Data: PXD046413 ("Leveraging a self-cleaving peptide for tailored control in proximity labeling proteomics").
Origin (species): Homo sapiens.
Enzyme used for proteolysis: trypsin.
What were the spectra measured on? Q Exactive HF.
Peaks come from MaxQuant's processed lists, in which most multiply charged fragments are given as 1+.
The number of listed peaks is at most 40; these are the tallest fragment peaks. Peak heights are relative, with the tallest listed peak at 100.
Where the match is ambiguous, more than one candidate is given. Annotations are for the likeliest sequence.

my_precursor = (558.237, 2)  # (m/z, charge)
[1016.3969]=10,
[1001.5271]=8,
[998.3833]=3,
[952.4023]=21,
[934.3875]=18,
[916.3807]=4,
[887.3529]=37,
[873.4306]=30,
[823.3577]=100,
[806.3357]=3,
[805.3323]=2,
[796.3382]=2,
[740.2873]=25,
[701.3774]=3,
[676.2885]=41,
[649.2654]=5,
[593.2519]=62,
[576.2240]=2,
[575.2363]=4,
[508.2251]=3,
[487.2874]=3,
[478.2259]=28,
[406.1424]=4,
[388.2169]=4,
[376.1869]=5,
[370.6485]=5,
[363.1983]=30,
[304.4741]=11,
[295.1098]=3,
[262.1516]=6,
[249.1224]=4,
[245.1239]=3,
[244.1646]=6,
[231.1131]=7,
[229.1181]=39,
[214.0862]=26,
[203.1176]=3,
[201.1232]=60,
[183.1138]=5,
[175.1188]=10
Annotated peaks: 175.1188 is y1 | 201.1232 is a2 | 229.1181 is b2 | 245.1239 is y2-NH3 | 262.1516 is y2 | 295.1098 is internal FM(ox) | 363.1983 is y3 | 370.6485 is y6++ | 376.1869 is b3 | 478.2259 is y4 | 575.2363 is y5-H2O | 576.2240 is y5-NH3 | 593.2519 is y5 | 676.2885 is y6-CH4SO | 740.2873 is y6 | 823.3577 is y7-CH4SO | 887.3529 is y7 | 952.4023 is y8-CH4SO | 998.3833 is y8-H2O | 1016.3969 is y8
Sequence: VEFM(ox)DDTSR
ID confidence: confident, 99%
Modified residues: oxidation on M4; Molecular formula: C45H70N12O19S; Calculated monoisotopic mass: 1114.4601 Da; Share of listed intensity explained: 76%; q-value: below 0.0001; Source protein: Small ribosomal subunit protein eS28 (RPS28, P62857); Position in protein: 32-40; Species: Homo sapiens; Neutral mass: 1114.459 Da; Residues whose order the peaks leave open: none